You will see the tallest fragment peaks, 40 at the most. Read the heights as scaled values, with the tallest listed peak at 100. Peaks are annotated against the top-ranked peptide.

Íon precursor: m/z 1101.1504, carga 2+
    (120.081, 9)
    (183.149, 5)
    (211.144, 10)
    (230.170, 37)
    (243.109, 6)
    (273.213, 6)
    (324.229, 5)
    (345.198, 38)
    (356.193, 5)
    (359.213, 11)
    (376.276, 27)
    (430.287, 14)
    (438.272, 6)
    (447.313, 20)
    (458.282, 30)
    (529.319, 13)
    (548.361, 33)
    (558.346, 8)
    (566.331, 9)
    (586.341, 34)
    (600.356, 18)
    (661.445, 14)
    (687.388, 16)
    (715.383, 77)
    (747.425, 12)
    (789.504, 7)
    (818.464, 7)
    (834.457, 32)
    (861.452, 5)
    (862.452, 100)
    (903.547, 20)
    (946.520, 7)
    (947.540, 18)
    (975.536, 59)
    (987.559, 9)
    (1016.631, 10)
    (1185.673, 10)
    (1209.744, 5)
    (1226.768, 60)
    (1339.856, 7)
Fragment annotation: b_5 at 862.452 | b_4 at 715.383 | y_9 at 1226.768 | b_6 at 975.536 | b_1 at 345.198 | cleaved tag at 230.170 | b_3 at 586.341 | y_3 at 548.361 | a_5 at 834.457 | b_2 at 458.282 | y_1 at 376.276 | y_6 at 903.547 | y_2 at 447.313 | a_6 at 947.540 | a_4 at 687.388 | a_2 at 430.287 | y_4 at 661.445 | int(IP) at 211.144 | b_8 at 1185.673 | y_7 at 1016.631 | int(PLINQ) at 566.331 | immonium F at 120.081 | a_3 at 558.346 | y_5 at 789.504 | y_10 at 1339.856 | int(PLIN) at 438.272 | int(NQ) at 243.109 | int(INQ) at 356.193 | int(IP-CO) at 183.149 | y_9-NH3 at 1209.744 | int(IPL) at 324.229
Hits:
1. [+229.1629]-DLQEFIPLINQITAK[+229.1629] [0.99]
Mods: a TMT 6/10/11-plex tag on the N-terminus and a TMT 6/10/11-plex tag on K15
Chemical formula: C96[13C]8H171N21[15N]2O28
Mass error: -0.5 ppm
Explained intensity: 89%
Bonds covered: 13 of 14
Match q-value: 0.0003
Protein match: Exportin-T (XPOT, O43592)
Location: 738-752
Protein's organism: Homo sapiens
Observed mass: 2200.286 Da
Stretches of unproven order: P7-L8

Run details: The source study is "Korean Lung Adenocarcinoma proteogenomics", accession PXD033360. This one is from Homo sapiens. The sample: material: lung tissue; clinical group: never-smoker lung adenocarcinoma without EGFR or ALK alteration; extract: tryptic peptides, high-pH reversed-phase fraction, global proteome; fraction: 22. Digestion enzyme: trypsin. Instrument: Q Exactive, HCD.